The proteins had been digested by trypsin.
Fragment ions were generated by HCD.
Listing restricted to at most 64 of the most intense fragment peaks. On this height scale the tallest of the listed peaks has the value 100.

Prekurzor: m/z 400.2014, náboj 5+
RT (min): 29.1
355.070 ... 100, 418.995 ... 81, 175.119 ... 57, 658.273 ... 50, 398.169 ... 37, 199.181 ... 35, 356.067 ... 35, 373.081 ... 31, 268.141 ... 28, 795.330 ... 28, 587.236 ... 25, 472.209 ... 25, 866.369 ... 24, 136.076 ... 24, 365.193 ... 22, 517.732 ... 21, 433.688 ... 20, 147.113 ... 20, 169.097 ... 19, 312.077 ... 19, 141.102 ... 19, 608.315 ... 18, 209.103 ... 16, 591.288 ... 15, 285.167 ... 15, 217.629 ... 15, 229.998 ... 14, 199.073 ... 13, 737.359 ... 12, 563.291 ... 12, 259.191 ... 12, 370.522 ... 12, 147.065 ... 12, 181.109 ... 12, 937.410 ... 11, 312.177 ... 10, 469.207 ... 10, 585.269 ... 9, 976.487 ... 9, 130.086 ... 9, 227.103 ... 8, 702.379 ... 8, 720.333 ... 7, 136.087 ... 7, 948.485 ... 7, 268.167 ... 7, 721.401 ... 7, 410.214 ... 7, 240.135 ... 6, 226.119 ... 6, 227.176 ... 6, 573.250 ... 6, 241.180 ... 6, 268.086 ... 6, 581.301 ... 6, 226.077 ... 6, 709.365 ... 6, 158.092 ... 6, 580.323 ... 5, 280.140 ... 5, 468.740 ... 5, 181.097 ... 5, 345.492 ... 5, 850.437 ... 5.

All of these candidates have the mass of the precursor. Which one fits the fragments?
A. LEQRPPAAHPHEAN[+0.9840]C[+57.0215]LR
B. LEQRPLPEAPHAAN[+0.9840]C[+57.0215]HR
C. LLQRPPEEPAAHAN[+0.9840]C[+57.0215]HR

Which one? C, LLQRPPEEPAAHAN[+0.9840]C[+57.0215]HR.

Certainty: confident
What each peak is: y1 +R 175.119; y2 +H 312.177; y3 +C[+57.0215] 472.209; y4 +N[+0.9840] 587.236; y5 +A 658.273; y6 +H 795.330; y6 2+ 398.169; y7 +A 866.369; y7 2+ 433.688; y8 +A 937.410; y8 2+ 469.207; y9 2+ +P 517.732; y9 3+ 345.492; b2 +LL 227.176; y1-NH3 158.092; y10-H2O 2+ 573.250; a2 199.181; PAA internal 240.135; AAH internal 280.140